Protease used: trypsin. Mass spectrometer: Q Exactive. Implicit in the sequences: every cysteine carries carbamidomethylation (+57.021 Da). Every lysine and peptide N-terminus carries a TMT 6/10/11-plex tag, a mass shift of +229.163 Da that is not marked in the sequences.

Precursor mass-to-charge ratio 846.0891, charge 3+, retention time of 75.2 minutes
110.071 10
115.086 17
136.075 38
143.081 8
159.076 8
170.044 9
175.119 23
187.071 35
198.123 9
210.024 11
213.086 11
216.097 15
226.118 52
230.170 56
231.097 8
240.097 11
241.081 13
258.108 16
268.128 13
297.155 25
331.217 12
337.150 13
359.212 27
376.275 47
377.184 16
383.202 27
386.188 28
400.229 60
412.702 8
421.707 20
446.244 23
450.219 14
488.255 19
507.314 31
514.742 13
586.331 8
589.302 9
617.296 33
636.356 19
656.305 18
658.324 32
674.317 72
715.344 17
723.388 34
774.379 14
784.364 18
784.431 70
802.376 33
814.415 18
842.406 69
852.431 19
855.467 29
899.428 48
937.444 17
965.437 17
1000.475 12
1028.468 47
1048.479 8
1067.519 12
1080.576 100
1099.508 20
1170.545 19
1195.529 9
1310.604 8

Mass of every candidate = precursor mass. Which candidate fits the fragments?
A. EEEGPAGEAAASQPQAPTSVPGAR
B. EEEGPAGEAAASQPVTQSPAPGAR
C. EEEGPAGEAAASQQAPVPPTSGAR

A, EEEGPAGEAAASQPQAPTSVPGAR. b and y ions matched to peaks: 15 for A, 12 for B and 12 for C.

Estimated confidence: secure, 99%
Fragment ions: 115.086 = int AA-CO | 143.081 = int AA | 159.076 = int AS | 175.119 = y1 | 187.071 = int EG | 198.123 = int QP-CO | 216.097 = int SQ | 226.118 = int QP | 230.170 = tag ion | 240.097 = int AGE-H2O | 258.108 = int AGE | 297.155 = int PQA | 331.217 = a1 | 359.212 = b1 | 383.202 = y4-NH3 | 400.229 = y4 | 488.255 = b2 | 586.331 = y6 | 589.302 = a3 | 617.296 = b3 | 656.305 = b4-H2O | 674.317 = b4 | 784.431 = y8 | 814.415 = a6 | 842.406 = b6 | 855.467 = y9 | 899.428 = b7 | 1000.475 = a8 | 1028.468 = b8 | 1080.576 = y11 | 1099.508 = b9 | 1170.545 = b10 | 1310.604 = b12-H2O